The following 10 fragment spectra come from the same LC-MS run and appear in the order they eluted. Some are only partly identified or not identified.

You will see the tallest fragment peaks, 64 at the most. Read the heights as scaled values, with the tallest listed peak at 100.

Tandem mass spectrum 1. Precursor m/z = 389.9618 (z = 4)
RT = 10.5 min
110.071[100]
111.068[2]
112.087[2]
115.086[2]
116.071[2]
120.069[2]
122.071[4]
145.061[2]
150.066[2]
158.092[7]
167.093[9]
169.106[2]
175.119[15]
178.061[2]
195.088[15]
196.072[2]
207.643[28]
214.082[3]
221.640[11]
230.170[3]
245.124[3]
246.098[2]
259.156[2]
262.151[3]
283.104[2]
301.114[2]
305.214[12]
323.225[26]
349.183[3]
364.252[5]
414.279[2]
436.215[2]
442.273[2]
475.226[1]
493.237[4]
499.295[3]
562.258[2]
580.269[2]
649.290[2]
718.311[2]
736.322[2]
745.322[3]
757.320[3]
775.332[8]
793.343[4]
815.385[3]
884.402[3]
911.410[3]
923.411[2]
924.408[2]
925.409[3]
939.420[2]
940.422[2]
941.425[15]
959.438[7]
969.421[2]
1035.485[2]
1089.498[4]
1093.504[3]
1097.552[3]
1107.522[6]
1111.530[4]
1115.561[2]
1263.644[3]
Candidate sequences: no reliable match

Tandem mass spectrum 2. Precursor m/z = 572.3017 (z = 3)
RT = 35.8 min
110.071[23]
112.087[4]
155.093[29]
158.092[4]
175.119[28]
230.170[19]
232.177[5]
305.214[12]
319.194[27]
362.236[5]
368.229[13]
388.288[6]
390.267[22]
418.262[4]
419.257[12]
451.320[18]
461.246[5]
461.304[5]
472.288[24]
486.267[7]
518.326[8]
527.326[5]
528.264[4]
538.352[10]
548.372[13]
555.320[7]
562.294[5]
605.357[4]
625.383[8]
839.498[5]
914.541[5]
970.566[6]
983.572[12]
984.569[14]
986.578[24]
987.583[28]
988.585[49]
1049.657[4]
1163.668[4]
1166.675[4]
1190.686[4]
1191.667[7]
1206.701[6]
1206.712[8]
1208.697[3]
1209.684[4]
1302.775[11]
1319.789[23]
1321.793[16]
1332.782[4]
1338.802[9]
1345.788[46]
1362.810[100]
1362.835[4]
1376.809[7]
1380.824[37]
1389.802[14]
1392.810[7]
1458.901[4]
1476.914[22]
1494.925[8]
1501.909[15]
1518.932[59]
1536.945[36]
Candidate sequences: unknown

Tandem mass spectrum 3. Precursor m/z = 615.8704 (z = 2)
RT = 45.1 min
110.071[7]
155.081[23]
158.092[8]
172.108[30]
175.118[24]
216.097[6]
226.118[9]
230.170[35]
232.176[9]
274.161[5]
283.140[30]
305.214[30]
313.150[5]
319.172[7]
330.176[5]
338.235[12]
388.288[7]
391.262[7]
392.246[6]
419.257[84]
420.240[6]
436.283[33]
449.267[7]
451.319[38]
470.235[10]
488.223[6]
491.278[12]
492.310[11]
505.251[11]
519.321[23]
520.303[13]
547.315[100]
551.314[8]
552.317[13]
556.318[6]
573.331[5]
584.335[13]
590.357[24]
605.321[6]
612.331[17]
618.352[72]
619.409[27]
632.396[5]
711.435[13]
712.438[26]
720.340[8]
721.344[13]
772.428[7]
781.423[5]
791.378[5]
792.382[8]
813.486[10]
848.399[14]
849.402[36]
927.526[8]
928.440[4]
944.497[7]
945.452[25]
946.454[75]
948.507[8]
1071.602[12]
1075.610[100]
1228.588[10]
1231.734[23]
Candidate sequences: no reliable match

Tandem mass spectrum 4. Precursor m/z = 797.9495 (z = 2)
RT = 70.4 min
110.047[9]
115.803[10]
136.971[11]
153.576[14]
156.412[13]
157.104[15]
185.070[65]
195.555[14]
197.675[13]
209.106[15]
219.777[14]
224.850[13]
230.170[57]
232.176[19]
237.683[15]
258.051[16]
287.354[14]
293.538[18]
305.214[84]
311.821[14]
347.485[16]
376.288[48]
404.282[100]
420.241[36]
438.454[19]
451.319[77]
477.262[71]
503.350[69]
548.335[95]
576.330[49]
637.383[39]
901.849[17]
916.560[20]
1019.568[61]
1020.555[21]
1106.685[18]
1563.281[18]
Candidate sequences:
1) (+304.21)-DGVPGLDGEK(+304.21) - 0.70
Peak identities:
  548.34 a3
  305.21 intact tag
  451.32 y1
  477.26 b2
  1019.57 y7
  576.33 b3
  637.38 y3
  420.24 b1

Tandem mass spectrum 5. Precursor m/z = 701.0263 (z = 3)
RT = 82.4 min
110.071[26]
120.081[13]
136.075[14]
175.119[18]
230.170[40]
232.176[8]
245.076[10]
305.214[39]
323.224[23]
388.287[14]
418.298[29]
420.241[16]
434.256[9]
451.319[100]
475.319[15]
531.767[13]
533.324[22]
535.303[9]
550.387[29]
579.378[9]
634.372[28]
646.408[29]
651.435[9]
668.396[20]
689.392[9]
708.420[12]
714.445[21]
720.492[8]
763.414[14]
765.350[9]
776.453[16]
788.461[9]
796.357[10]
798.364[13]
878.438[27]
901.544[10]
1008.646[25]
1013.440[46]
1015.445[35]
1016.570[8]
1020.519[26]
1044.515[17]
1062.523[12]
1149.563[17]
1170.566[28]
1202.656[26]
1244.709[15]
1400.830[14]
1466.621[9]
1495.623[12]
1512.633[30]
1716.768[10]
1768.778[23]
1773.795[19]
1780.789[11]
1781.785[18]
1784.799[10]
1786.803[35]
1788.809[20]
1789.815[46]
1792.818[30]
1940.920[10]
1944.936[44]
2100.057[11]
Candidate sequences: unidentified

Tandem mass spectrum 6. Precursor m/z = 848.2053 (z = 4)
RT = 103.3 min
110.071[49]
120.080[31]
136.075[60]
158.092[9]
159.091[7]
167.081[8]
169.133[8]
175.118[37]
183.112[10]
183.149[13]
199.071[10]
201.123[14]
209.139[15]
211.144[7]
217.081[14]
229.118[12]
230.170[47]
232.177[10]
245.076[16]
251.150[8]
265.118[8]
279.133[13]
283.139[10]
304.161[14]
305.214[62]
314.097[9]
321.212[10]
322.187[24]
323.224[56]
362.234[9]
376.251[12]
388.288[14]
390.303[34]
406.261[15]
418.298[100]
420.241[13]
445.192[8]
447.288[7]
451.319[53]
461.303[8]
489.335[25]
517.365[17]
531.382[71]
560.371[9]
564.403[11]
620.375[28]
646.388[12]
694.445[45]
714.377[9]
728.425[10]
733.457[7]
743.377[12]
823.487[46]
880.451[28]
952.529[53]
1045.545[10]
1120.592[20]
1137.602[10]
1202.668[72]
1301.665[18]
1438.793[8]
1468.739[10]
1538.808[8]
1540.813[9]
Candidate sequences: no confident match

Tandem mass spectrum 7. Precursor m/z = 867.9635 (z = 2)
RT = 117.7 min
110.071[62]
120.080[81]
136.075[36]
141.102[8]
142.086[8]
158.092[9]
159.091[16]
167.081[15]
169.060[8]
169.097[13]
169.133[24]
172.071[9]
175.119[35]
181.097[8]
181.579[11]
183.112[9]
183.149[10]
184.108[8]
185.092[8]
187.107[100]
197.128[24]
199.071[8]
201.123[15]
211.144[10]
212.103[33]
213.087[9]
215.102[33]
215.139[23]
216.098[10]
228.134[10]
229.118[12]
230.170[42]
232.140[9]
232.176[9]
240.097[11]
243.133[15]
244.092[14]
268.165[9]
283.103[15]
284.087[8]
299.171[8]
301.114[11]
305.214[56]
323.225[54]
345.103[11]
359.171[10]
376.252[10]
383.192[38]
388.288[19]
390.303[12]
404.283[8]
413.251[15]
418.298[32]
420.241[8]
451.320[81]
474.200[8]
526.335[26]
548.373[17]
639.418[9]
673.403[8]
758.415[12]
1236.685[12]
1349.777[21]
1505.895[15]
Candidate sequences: unassigned

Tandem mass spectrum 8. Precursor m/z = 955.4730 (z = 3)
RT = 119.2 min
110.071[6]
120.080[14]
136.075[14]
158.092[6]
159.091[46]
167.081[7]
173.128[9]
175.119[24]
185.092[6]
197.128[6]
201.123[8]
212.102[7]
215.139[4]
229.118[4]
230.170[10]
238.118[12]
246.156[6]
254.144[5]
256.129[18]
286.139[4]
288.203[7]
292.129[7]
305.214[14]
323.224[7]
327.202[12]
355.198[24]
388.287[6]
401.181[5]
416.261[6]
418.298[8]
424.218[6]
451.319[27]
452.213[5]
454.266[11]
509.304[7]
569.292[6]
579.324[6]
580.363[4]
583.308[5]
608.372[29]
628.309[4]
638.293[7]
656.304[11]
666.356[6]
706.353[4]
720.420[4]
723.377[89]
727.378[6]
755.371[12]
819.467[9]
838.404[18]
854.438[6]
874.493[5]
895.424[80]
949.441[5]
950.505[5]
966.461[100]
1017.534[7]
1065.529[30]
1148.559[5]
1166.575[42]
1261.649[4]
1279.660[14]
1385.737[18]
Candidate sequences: no reliable match

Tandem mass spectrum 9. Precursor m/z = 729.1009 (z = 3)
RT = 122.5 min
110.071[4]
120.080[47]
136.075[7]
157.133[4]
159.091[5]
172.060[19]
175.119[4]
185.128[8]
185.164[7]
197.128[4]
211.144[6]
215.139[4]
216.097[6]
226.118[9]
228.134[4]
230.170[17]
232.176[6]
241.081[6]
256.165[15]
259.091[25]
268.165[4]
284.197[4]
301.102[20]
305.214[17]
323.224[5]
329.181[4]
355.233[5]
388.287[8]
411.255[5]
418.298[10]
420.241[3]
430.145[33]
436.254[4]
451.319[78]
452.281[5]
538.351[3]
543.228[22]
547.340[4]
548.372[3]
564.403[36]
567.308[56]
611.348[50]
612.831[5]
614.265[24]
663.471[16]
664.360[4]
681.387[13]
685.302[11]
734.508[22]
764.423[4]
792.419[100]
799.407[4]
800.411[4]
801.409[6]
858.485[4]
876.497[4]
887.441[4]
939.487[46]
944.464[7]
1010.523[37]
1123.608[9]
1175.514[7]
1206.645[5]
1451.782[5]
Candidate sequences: not identified

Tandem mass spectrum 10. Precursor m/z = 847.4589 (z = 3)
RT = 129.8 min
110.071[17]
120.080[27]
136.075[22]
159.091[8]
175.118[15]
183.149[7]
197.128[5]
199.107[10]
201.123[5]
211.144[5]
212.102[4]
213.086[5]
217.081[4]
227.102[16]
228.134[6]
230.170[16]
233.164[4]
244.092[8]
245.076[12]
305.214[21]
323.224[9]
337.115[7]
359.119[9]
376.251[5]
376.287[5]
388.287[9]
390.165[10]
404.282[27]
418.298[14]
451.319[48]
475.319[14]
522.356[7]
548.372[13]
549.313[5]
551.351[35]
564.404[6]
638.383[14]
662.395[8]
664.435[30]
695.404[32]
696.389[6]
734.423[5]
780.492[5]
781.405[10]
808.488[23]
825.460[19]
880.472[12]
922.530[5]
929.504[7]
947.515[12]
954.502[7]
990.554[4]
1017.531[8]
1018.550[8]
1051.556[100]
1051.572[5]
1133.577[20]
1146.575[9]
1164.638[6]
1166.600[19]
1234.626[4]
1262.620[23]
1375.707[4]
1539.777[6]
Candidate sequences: unassigned

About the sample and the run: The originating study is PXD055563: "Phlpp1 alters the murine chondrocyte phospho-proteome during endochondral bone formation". The biological source of the sample is Mus musculus. Recorded for this sample: material: chondrocytes; extract: total protein (unenriched); fraction: 09. Cleavage enzyme: trypsin. These spectra were measured on Orbitrap Fusion Lumos.